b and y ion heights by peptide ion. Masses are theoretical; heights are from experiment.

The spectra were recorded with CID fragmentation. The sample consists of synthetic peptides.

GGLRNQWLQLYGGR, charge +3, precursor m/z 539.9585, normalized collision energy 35
175.119 1 y1
192.621 1 b4^2
226.616 2 y4^2
228.134 1 b3
232.140 3 y2
249.643 1 b5^2
283.158 3 y5^2
289.162 35 y3
313.672 1 b6^2
347.188 13 y6^2
384.235 6 b4
403.730 8 y7^2
406.712 24 b7^2
452.225 100 y4
463.254 58 b8^2
496.769 10 y8^2
498.278 4 b5
527.283 54 b9^2
565.309 78 y5
583.825 69 b10^2
617.820 1 y10^2
626.337 8 b6
665.357 45 b11^2
693.368 98 y6
722.378 3 b13^2
752.413 2 y12^2
806.452 15 y7
812.416 15 b7
925.500 14 b8
992.531 1 y8
1053.559 3 b9
1166.643 1 b10

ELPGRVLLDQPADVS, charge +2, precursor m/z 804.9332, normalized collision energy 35
243.134 1 b2
320.145 1 y3
340.187 1 b3
383.235 7 b7^2
391.182 1 y4
397.208 1 b4
488.235 39 y5
497.290 1 b9^2
553.309 2 b5
561.319 1 b10^2
609.846 2 b11^2
616.294 15 y6
635.344 1 y12^2
645.364 7 b12^2
652.378 6 b6
683.870 85 y13^2
702.878 46 b13^2
731.321 12 y7
740.412 2 y14^2
752.412 100 b14^2
765.462 23 b7
844.405 13 y8
878.546 33 b8
957.489 5 y9
993.573 28 b9
1056.557 1 y10
1121.631 61 b10
1212.658 1 y11
1218.684 1 b11
1269.680 1 y12
1289.721 4 b12
1366.733 4 y13
1404.748 3 b13
1503.817 1 b14

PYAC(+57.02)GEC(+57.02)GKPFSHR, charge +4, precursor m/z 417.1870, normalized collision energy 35
156.593 1 y2^2
175.119 2 y1
200.109 1 y3^2
215.115 2 y5^3
261.123 6 b2
273.643 1 y4^2
276.821 1 y7^3
312.178 3 y2
322.169 9 y5^2
330.164 19 y8^3
332.160 6 b3
373.178 2 y9^3
386.217 8 y6^2
392.186 3 y10^3
399.210 8 y3
445.529 7 y11^3
469.208 17 y12^3
492.191 24 b4
494.743 100 y8^2
497.876 1 b13^3
523.563 9 y13^3
546.278 2 y4
549.213 15 b5
559.264 7 y9^2
560.731 1 b10^2
587.775 10 y10^2
634.265 1 b11^2
643.331 17 y5
667.790 3 y11^2
677.781 1 b12^2
678.255 7 b6
771.426 1 y6
828.448 1 y7
838.286 1 b7
895.307 1 b8

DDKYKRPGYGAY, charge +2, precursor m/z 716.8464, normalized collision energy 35
231.061 1 b2
253.118 1 y2
310.140 1 y3
359.156 3 b3
392.193 1 y7^2
452.238 1 b7^2
456.240 1 y8^2
473.203 1 y4
480.749 1 b8^2
522.219 16 b4
530.225 1 y5
537.772 4 y9^2
562.280 6 b9^2
590.791 4 b10^2
601.819 100 y10^2
626.309 23 b11^2
627.277 38 y6
650.314 14 b5
659.333 89 y11^2
783.378 35 y7
806.416 23 b6
903.468 1 b7
911.473 43 y8
960.490 2 b8
1074.537 37 y9
1123.553 2 b9
1180.575 1 b10
1202.632 1 y10
1251.612 1 b11

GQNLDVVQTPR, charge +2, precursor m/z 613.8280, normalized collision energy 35
175.119 1 y1
186.087 8 b2
272.172 33 y2
300.130 13 b3
350.211 1 y6^2
373.219 64 y3
407.725 1 y7^2
413.214 30 b4
464.267 1 y8^2
501.278 71 y4
521.288 15 y9^2
528.241 17 b5
585.317 4 y10^2
600.346 93 y5
627.310 36 b6
699.415 35 y6
726.378 34 b7
814.442 100 y7
854.437 39 b8
927.526 20 y8
955.484 26 b9
1041.569 31 y9
1052.537 1 b10

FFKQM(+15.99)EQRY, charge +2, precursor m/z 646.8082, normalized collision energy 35
182.081 1 y1
276.152 4 b4^2
295.144 10 b2
298.145 1 y4^2
338.182 17 y2
414.191 1 b6^2
423.239 9 b3
435.692 1 y6^2
466.241 61 y3
499.740 100 y7^2
551.298 28 b4
556.271 65 b8^2
573.274 44 y8^2
595.283 21 y4
698.333 5 b5
742.319 39 y5
827.376 26 b6
870.377 80 y6
955.434 7 b7
998.472 28 y7
1111.535 1 b8
1145.541 1 y8

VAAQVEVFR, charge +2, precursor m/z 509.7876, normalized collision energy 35
171.113 25 b2
175.119 5 y1
242.150 16 b3
275.653 1 y4^2
322.187 29 y2
325.187 1 y5^2
370.208 33 b4
389.216 8 y6^2
421.256 25 y3
424.735 84 y7^2
460.253 11 y8^2
469.277 37 b5
550.298 95 y4
598.320 15 b6
649.367 100 y5
697.388 11 b7
777.425 42 y6
844.456 7 b8
848.462 91 y7
919.500 14 y8